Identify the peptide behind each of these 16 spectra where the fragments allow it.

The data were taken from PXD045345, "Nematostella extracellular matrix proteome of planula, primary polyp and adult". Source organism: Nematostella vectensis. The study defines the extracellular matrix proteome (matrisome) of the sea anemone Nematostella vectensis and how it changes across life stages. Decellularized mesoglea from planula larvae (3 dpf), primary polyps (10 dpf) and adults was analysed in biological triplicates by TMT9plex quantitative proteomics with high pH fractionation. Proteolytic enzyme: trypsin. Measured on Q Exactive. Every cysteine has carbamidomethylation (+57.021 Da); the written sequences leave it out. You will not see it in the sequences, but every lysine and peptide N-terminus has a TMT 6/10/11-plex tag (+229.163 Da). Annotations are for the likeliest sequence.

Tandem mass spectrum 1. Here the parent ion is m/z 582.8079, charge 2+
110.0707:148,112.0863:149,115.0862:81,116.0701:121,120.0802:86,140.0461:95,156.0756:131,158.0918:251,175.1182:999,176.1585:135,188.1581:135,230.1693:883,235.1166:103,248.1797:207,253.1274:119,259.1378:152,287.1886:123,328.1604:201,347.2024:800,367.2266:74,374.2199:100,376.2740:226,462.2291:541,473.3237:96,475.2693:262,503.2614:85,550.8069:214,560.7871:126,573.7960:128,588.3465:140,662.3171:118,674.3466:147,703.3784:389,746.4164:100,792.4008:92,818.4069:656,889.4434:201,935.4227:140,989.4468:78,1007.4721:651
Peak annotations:
mz,ion
175.1182,y1
347.2024,y3
462.2291,y4
287.1886,b1
374.2199,b2
475.2693,b3
703.3784,b5
818.4069,b6
889.4434,b7
158.0918,y1-NH3
259.1378,y2-NH3
573.7960,precursor-H2O^2
112.0863,imm R-NH3
230.1693,whole tag
Candidate peptides:
- GSTIDDATR: 0.98
Protein match: UNC93-like protein MFSD11 (NEMVEDRAFT_v1g174383, A7SU87)
Position in protein: 159-167
Measured neutral mass: 1163.601 Da
Order not shown by the fragments: I4-D5

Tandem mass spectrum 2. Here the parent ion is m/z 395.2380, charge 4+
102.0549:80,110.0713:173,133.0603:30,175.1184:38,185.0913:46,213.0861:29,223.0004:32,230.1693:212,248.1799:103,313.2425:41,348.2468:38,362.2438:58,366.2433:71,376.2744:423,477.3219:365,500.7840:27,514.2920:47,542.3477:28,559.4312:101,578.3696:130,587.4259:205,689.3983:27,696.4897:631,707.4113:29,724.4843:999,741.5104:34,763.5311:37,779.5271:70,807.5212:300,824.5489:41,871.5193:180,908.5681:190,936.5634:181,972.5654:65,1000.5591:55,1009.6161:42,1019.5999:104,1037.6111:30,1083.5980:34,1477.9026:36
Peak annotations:
mz,ion
376.2744,y1
477.3219,y2
578.3696,y3
707.4113,y4
587.4259,b1
724.4843,b2
871.5193,b3
1000.5591,b4
500.7840,b4^2
689.3983,y4-H2O
807.5212,b3-CH4SO
936.5634,b4-CH4SO
1037.6111,b5-CH4SO
1083.5980,b5-H2O
559.4312,a1
696.4897,a2
972.5654,a4
102.0549,imm E
110.0713,imm H
230.1693,whole tag
Candidate peptides:
- KHM(+15.99)ETTK: 0.95
Protein match: 2-hydroxyacyl-CoA lyase 2 (NEMVEDRAFT_v1g168076, A7S9N4)
Position in protein: 223-229
Measured neutral mass: 1576.923 Da
Order not shown by the fragments: none

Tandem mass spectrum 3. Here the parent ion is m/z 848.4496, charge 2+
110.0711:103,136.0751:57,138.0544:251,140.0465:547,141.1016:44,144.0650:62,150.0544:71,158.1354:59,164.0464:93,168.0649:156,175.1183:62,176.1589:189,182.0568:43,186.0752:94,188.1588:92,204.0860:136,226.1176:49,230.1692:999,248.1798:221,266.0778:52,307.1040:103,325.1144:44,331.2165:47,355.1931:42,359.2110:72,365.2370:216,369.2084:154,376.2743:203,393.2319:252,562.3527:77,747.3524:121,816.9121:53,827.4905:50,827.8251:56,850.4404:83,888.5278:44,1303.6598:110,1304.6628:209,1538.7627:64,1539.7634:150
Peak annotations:
mz,ion
376.2743,y1
562.3527,y2
850.4404,y4
1303.6598,y9
393.2319,b1
365.2370,a1
136.0751,imm Y
230.1692,whole tag
Candidate peptides:
- YPAGLDCQWK: 0.80
- other: 0.20
Measured neutral mass: 1694.885 Da

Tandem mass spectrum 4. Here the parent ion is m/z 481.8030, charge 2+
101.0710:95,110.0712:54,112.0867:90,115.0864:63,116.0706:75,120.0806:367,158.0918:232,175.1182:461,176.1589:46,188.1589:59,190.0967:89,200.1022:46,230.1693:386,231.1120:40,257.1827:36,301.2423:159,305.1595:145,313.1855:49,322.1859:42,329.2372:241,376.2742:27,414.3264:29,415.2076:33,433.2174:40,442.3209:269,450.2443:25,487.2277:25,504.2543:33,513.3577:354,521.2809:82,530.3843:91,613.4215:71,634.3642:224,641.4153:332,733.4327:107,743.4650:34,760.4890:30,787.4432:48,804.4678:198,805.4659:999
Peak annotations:
mz,ion
175.1182,y1
322.1859,y2
450.2443,y4
521.2809,y5
634.3642,y6
329.2372,b1
442.3209,b2
513.3577,b3
641.4153,b5
158.0918,y1-NH3
305.1595,y2-NH3
433.2174,y4-NH3
504.2543,y5-NH3
301.2423,a1
414.3264,a2
613.4215,a5
200.1022,int AAG
313.1855,int LAAG
112.0867,imm R-NH3
120.0806,imm F
230.1693,whole tag
Candidate peptides:
- VLAAGFR: 0.40
- VLAAFGR: 0.10
- other: 0.50
These differ by one swap of neighbours.
Measured neutral mass: 961.591 Da

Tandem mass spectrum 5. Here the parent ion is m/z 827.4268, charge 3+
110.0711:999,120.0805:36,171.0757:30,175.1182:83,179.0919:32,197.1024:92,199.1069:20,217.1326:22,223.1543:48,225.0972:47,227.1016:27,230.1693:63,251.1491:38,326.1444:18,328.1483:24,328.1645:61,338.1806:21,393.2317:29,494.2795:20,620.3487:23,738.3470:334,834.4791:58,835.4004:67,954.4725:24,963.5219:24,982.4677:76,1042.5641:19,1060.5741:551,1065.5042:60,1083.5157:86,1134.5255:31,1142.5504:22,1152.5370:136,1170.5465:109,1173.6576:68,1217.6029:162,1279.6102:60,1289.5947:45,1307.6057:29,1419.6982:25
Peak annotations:
mz,ion
175.1182,y1
620.3487,y5
834.4791,y7
963.5219,y8
1060.5741,y9
1173.6576,y10
393.2317,b1
494.2795,b2
738.3470,b4
835.4004,b5
982.4677,b6
1083.5157,b7
1170.5465,b8
1307.6057,b9
1042.5641,y9-H2O
1065.5042,b7-H2O
1152.5370,b8-H2O
1289.5947,b9-H2O
954.4725,a6
1142.5504,a8
1279.6102,a9
197.1024,int SH-CO
199.1069,int EP-CO
223.1543,int HL-CO
225.0972,int SH
227.1016,int EP
251.1491,int HL
326.1444,int TSH
328.1483,int PET
338.1806,int SHL
110.0711,imm H
120.0805,imm F
230.1693,whole tag
Candidate peptides:
- YTDEPFTSHLPETLFNIAR: 0.99
Protein match: Intraflagellar transport protein 122 homolog (NEMVEDRAFT_v1g244089, A7SB90)
Position in protein: 912-930
Measured neutral mass: 2479.259 Da
Order not shown by the fragments: D3-E4, T13-L14, F15-A18

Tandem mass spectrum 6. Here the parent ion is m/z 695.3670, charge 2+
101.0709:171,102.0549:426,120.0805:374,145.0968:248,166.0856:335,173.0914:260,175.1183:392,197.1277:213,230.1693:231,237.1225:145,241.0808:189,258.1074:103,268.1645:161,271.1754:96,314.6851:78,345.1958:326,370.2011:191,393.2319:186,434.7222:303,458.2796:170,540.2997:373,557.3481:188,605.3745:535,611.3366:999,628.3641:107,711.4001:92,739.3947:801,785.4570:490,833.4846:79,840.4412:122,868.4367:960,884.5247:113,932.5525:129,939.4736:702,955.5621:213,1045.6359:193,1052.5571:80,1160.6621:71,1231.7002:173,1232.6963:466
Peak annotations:
mz,ion
166.0856,y1
237.1225,y2
393.2319,b1
540.2997,b2
611.3366,b3
739.3947,b4
868.4367,b5
939.4736,b6
1052.5571,b7
711.4001,a4
840.4412,a5
145.0968,int TA-CO
173.0914,int TA
258.1074,int QE
101.0709,imm Q
102.0549,imm E
120.0805,imm F
230.1693,whole tag
Candidate peptides:
- YFAQEALTAF: 0.99
Protein match: Phosphatase PP2A regulatory subunit A/Splicing factor 3B subunit 1-like HEAT repeat domain-containing protein (NEMVEDRAFT_v1g237453, A7SRI7)
Position in protein: 577-586
Measured neutral mass: 1388.719 Da
Order not shown by the fragments: none

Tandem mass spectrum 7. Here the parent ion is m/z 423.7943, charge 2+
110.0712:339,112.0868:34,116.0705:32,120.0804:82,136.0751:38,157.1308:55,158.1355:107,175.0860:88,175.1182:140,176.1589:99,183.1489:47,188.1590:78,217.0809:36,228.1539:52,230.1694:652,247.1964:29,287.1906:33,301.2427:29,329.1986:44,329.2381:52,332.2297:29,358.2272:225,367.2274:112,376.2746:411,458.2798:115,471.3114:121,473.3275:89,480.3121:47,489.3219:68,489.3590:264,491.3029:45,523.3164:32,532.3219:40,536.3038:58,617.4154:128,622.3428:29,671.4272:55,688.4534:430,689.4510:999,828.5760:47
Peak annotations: -
Candidate peptides: no confident match
Measured neutral mass: 845.574 Da

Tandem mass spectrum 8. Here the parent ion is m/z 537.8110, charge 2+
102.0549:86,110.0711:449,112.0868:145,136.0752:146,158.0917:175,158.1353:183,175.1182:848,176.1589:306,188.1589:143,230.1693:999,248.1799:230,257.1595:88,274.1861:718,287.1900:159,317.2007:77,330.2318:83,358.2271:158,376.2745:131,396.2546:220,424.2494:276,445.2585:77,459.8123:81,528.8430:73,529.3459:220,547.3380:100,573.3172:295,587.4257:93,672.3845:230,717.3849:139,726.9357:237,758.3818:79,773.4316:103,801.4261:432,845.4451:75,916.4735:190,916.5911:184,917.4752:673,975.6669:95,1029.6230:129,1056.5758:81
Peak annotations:
mz,ion
175.1182,y1
274.1861,y2
717.3849,y6
358.2271,b1
445.2585,b2
573.3172,b3
672.3845,b4
801.4261,b5
158.0917,y1-NH3
257.1595,y2-NH3
330.2318,a1
773.4316,a5
102.0549,imm E
112.0868,imm R-NH3
230.1693,whole tag
Candidate peptides:
- QSQVEVR: 0.90
Protein match: Biogenesis of lysosome-related organelles complex 1 subunit 7 (NEMVEDRAFT_v1g215046, A7SNP8)
Position in protein: 42-48
Measured neutral mass: 1073.607 Da
Order not shown by the fragments: none

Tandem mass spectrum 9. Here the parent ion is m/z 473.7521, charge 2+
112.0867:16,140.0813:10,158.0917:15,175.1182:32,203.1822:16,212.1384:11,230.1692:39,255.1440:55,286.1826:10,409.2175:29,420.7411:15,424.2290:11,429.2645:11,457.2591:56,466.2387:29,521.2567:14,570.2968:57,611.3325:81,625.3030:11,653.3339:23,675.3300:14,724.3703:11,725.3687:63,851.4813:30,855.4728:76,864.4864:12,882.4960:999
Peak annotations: -
Candidate peptides: unknown
Measured neutral mass: 945.490 Da

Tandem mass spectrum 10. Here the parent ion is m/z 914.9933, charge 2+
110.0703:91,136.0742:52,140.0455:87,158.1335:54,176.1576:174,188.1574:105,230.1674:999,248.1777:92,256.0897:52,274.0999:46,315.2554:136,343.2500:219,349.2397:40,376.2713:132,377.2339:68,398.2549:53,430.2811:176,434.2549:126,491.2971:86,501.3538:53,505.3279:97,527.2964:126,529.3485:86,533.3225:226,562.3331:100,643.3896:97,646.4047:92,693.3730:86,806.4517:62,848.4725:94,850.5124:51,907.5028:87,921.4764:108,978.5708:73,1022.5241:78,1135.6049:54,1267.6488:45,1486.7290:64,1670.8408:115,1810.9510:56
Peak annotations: -
Candidate peptides: no confident match
Measured neutral mass: 1827.972 Da

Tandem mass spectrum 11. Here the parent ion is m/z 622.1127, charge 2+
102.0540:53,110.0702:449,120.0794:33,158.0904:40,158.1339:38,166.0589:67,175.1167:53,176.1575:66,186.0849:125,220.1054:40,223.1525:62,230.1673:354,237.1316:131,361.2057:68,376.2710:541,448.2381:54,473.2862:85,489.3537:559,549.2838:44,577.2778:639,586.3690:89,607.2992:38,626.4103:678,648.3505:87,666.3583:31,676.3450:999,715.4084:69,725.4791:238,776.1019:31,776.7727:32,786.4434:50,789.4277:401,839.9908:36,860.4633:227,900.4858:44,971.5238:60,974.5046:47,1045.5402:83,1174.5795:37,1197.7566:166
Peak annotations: -
Candidate peptides: no reliable match
Measured neutral mass: 1242.211 Da

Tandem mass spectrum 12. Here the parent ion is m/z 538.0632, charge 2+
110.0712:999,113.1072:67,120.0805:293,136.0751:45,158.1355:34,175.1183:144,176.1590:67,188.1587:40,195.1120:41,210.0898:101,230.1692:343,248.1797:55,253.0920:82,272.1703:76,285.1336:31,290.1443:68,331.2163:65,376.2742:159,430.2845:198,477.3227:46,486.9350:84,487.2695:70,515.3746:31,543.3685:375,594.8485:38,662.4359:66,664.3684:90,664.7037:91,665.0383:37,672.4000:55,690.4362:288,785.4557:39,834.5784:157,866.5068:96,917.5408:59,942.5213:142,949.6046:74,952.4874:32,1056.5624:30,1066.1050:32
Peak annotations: -
Candidate peptides: not identified
Measured neutral mass: 1074.112 Da

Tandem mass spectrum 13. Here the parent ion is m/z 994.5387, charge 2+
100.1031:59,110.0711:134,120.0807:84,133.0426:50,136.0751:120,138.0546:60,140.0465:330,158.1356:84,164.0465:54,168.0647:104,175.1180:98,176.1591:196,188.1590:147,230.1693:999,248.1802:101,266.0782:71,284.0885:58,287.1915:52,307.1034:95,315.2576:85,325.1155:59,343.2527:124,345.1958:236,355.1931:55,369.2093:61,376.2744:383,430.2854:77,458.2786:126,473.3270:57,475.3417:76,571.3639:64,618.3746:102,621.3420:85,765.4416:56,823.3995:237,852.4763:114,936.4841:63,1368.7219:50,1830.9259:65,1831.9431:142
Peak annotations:
mz,ion
376.2744,y1
618.3746,y4
765.4416,y5
852.4763,y6
345.1958,b1
458.2786,b2
621.3420,b3
823.3995,b5
936.4841,b6
430.2854,a2
120.0807,imm F
136.0751,imm Y
230.1693,whole tag
Candidate peptides:
- DLYSDITVSFGGQK: 0.99
Measured neutral mass: 1987.063 Da
Order not shown by the fragments: S4-D5, T7-V8, G11-Q13

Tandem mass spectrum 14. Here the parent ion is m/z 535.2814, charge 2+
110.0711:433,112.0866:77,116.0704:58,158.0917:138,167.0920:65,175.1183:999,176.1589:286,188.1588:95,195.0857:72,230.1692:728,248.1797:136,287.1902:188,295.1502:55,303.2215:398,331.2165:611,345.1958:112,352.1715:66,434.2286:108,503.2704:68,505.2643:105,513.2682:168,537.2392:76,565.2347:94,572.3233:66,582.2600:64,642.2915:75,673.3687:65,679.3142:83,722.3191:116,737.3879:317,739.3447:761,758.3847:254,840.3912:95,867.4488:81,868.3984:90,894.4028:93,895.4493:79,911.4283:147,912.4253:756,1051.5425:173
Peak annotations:
mz,ion
175.1183,y1
642.2915,y6
739.3447,y7
331.2165,b1
572.3233,b4
758.3847,b6
895.4493,b7
158.0917,y1-NH3
295.1502,y2-NH3
352.1715,y3-NH3
722.3191,y7-NH3
303.2215,a1
867.4488,a7
167.0920,int GH-CO
195.0857,int GH
565.2347,int PGSEGH
110.0711,imm H
112.0866,imm R-NH3
230.1692,whole tag
Candidate peptides:
- TPGSEGHR: 0.90
Protein match: Glutaminyl-peptide cyclotransferase (NEMVEDRAFT_v1g12286, A7SRT3)
Position in protein: 25-32
Measured neutral mass: 1068.548 Da
Order not shown by the fragments: G3-S4, E5-G6

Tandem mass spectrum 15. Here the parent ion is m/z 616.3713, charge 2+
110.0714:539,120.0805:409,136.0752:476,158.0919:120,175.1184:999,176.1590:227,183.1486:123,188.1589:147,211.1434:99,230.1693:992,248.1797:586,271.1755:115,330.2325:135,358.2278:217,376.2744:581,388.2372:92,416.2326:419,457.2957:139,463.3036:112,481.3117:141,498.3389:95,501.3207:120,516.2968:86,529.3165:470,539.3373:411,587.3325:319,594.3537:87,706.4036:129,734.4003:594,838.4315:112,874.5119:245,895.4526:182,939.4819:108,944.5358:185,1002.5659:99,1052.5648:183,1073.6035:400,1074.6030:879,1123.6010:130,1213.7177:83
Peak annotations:
mz,ion
175.1184,y1
498.3389,y4
874.5119,y8
358.2278,b1
516.2968,b3
587.3325,b4
734.4003,b5
944.5358,b7
158.0919,y1-NH3
271.1755,y2-NH3
481.3117,y4-NH3
330.2325,a1
706.4036,a5
120.0805,imm F
230.1693,whole tag
Candidate peptides:
- QGTAFPLLR: 0.90
Protein match: Small subunit processome component 20 homolog (NEMVEDRAFT_v1g130178, A7SSN7)
Position in protein: 2198-2206
Measured neutral mass: 1230.728 Da
Order not shown by the fragments: G2-T3, P6-L7

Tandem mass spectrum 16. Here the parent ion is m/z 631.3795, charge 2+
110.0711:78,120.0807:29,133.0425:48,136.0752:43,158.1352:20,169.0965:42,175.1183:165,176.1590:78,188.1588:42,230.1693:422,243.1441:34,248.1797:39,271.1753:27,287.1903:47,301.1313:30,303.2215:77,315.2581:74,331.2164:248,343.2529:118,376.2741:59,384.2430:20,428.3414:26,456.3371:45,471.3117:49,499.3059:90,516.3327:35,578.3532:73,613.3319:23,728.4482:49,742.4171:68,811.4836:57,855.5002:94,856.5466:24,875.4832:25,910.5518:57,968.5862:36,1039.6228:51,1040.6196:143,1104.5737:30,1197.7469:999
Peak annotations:
mz,ion
175.1183,y1
343.2529,b1
456.3371,b2
728.4482,b6
875.4832,b7
271.1753,y2-NH3
742.4171,y8-CH4SO
855.5002,y9-CH4SO
811.4836,b7-CH4SO
910.5518,b8-CH4SO
315.2581,a1
428.3414,a2
230.1693,whole tag
Candidate peptides:
- LIGTGGM(+15.99)VIR: 0.80
- other: 0.20
Measured neutral mass: 1260.744 Da